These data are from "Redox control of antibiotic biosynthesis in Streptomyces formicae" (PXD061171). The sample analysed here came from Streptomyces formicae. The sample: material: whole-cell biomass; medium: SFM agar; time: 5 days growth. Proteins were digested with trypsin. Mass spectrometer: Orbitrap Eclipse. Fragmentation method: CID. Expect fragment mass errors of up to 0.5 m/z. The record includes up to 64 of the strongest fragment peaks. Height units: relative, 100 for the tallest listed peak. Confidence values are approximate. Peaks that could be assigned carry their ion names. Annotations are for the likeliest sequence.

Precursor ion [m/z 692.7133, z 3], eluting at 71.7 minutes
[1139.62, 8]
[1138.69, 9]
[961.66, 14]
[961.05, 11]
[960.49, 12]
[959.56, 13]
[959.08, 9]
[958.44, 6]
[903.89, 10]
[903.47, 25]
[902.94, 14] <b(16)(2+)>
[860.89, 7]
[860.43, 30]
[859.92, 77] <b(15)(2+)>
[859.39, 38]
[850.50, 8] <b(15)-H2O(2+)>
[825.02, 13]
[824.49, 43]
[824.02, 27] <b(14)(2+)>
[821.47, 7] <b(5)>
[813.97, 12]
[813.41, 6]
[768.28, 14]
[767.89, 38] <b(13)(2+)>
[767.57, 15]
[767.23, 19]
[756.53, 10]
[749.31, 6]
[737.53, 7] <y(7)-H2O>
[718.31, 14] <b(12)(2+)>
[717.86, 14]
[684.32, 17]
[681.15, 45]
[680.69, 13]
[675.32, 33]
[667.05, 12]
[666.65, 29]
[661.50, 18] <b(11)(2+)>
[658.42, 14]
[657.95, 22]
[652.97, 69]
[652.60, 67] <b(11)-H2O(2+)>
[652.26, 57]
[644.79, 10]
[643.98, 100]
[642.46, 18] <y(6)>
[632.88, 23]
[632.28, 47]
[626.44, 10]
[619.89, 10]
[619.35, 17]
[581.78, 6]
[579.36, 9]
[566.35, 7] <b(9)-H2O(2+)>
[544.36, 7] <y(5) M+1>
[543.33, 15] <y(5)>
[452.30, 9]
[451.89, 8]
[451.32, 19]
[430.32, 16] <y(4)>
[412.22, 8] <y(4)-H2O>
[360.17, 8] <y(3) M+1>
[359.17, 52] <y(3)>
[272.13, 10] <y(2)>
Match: (tmtpro)-VSDNTVDGGTALVLASPR (0.90)
Modifications: a TMTpro tag on the N-terminus | Monoisotopic mass: 2075.1183 Da | Precursor mass error: -0.1 ppm | Share of listed intensity explained: 31% | Cleavages seen: 7 of 17 | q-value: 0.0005